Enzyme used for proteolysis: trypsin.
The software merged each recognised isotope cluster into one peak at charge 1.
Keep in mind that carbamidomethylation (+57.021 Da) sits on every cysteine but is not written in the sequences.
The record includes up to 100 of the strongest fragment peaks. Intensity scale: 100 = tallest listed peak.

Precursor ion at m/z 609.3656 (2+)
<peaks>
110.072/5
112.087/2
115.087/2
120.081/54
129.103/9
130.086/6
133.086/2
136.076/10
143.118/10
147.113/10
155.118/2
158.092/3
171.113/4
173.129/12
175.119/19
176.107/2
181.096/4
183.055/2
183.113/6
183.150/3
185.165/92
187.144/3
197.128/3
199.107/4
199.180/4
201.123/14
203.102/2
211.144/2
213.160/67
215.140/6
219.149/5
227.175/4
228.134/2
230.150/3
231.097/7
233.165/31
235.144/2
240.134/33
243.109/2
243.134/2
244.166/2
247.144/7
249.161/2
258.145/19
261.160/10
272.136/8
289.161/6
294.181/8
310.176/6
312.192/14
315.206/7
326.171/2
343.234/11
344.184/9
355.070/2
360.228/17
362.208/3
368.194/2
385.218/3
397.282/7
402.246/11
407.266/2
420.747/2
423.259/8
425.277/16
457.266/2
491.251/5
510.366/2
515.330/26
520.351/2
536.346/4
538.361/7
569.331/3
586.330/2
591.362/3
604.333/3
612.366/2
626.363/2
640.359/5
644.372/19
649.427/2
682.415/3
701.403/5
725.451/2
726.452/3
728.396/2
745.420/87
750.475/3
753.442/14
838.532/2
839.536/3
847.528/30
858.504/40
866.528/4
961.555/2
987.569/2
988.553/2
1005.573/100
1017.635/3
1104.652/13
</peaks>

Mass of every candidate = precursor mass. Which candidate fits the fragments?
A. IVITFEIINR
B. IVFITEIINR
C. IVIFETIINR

Best fit: B
Compare the matched b and y ions: 8 for A, 10 for B and 8 for C.

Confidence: 0.99
Ions assigned: 112.087 R-NH3 immonium, 120.081 F immonium, 158.092 y1-NH3, 175.119 y1, 185.165 a2, 187.144 internal IT-CO, 197.128 internal IT-H2O, 199.180 internal II-CO, 203.102 internal TE-CO, 213.160 b2, 215.140 internal IT, 219.149 internal VF-CO, 227.175 internal II, 228.134 internal IN, 231.097 internal TE, 233.165 internal FI-CO, 243.134 internal EI, 247.144 internal VF, 261.160 internal FI, 272.136 y2-NH3, 289.161 y2, 326.171 internal ITE-H2O, 344.184 internal ITE, 360.228 b3, 362.208 internal FIT, 385.218 y3-NH3, 402.246 y3, 420.747 y7-H2O^2, 457.266 internal ITEI, 491.251 internal FITE, 515.330 y4, 626.363 y5-H2O, 644.372 y5, 728.396 y6-NH3, 745.420 y6, 858.504 y7, 987.569 y8-H2O, 988.553 y8-NH3, 1005.573 y8